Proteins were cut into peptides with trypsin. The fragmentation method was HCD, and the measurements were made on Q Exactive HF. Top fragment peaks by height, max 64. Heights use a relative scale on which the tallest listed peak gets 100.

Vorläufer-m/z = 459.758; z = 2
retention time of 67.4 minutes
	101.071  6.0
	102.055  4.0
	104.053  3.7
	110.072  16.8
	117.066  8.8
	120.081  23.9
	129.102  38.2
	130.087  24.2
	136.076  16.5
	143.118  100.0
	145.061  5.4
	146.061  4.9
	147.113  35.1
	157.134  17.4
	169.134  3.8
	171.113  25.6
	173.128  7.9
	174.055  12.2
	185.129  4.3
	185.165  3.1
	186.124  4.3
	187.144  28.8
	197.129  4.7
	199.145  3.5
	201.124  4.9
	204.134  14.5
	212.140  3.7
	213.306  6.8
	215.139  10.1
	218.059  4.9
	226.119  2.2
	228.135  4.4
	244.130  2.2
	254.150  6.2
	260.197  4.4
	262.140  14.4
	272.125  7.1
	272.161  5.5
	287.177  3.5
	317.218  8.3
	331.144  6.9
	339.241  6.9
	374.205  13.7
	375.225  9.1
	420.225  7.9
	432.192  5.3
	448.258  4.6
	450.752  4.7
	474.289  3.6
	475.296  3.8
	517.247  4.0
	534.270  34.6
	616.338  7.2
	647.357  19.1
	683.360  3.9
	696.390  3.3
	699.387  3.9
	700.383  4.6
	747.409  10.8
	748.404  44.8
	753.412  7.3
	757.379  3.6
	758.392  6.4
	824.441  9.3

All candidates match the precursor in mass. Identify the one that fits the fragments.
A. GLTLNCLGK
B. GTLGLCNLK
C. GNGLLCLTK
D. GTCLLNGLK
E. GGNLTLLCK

Answer: A (GLTLNCLGK).

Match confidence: very high
Marked peaks:
y1-H2O	129.102
y1-NH3	130.087
a2	143.118
y1	147.113
b2	171.113
y2-H2O	186.124
int. LT-CO	187.144
int. LT-H2O	197.129
y2	204.134
int. LT	215.139
int. NC	218.059
int. LN	228.135
b3-H2O	254.150
b3	272.161
y3	317.218
int. LNC	331.144
y4	420.225
int. TLNC	432.192
precursor-H2O²⁺	450.752
y5-NH3	517.247
y5	534.270
y6	647.357
y7	748.404